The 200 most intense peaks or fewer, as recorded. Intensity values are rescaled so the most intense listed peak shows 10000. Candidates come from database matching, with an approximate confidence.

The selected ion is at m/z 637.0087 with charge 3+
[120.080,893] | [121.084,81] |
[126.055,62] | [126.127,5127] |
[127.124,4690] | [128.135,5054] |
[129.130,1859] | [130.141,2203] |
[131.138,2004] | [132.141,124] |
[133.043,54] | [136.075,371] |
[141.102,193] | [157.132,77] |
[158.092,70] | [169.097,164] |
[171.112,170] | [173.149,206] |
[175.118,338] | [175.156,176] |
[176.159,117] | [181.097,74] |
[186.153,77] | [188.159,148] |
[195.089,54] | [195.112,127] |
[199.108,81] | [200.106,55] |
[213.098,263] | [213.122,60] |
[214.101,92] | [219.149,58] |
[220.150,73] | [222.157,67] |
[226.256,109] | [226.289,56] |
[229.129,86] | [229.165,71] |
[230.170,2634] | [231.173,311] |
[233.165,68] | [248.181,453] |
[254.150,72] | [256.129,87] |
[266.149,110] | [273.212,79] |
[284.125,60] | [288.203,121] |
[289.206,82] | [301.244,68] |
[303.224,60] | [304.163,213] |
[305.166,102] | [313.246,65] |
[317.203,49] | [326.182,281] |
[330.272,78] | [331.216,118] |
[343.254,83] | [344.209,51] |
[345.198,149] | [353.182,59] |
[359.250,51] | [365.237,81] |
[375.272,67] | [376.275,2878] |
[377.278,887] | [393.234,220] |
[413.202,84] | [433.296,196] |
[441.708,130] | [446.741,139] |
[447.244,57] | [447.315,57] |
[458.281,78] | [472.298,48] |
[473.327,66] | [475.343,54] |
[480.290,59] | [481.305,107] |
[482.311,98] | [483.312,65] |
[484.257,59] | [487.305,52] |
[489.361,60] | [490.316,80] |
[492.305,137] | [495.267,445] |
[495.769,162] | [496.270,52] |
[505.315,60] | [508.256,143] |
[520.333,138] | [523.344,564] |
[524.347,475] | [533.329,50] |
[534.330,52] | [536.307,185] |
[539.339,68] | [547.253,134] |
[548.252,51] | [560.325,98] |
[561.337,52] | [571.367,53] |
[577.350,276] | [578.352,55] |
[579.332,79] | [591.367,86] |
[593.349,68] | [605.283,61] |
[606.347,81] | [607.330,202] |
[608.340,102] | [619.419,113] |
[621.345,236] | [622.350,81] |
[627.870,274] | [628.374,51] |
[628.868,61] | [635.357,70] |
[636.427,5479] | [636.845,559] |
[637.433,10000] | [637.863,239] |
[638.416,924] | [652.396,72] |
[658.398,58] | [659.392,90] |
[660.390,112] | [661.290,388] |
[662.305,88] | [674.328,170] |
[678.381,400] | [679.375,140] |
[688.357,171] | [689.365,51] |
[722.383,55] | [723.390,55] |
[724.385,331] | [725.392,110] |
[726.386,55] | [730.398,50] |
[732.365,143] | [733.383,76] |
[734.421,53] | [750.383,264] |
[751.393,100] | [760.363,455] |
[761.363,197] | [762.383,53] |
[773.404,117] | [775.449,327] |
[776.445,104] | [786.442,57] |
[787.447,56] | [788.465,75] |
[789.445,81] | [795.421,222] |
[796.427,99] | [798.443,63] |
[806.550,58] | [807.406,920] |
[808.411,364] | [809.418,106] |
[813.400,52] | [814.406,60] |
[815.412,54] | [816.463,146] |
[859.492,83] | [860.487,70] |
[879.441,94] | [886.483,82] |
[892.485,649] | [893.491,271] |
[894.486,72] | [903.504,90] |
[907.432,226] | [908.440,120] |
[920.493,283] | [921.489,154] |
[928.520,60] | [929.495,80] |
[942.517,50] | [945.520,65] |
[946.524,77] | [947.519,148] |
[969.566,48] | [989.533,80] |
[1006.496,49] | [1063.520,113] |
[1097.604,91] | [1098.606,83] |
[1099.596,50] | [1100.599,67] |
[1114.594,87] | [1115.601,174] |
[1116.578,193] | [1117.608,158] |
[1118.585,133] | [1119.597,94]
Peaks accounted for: 376.275 is y1 +K[TMT6plex] | 536.307 is y2 +C[Carbamidomethyl] | 724.385 is y4 +ST | 795.421 is y5 +A | 892.485 is y6 +P | 446.741 is y6^2 | 989.533 is y7 +P | 495.267 is y7^2 | 393.234 is b1 +[TMT6plex]-Y | 492.305 is b2 +V | 621.345 is b3 +E | 750.383 is b4 +E | 807.406 is b5 +G | 920.493 is b6 +L | 1114.594 is b8 +PP | 359.250 is y1-NH3 | 732.365 is b4-H2O | 365.237 is a1 | 593.349 is a3 | 256.129 is internal PAS | 266.149 is internal PPA | 353.182 is internal PPAS | 133.043 is Imm-C(cam) | 136.075 is Imm-Y | 230.170 is tag ion | 126.127 is tag reporter | 127.124 is tag reporter | 128.135 is tag reporter | 129.130 is tag reporter | 130.141 is tag reporter | 131.138 is tag reporter | 132.141 is tag reporter isotope | 231.173 is tag ion isotope | 377.278 is y1 isotope | 447.244 is y6^2 isotope | 495.769 is y7^2 isotope | 496.270 is y7^2 2nd isotope | 622.350 is b3 isotope | 725.392 is y4 isotope | 751.393 is b4 isotope | 796.427 is y5 isotope | 808.411 is b5 isotope | 809.418 is b5 2nd isotope | 893.491 is y6 isotope | 894.486 is y6 2nd isotope | 921.489 is b6 isotope
Match: [TMT6plex]-YVEEGLPPASTC[Carbamidomethyl]K[TMT6plex] (very strong)
Theoretical neutral mass: 1908.0068 Da | Species: Homo sapiens | Order not fixed by the main ion series: S10-T11

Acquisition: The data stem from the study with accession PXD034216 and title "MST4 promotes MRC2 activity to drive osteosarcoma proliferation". Source species: Homo sapiens. Recorded for this sample: strain: SaOS-2; material: osteosarcoma cells; tmt mix: MST4 overexpression and empty vector control, three replicates each. enzyme=trypsin. MS instrument: Orbitrap Fusion | fragmentation: HCD.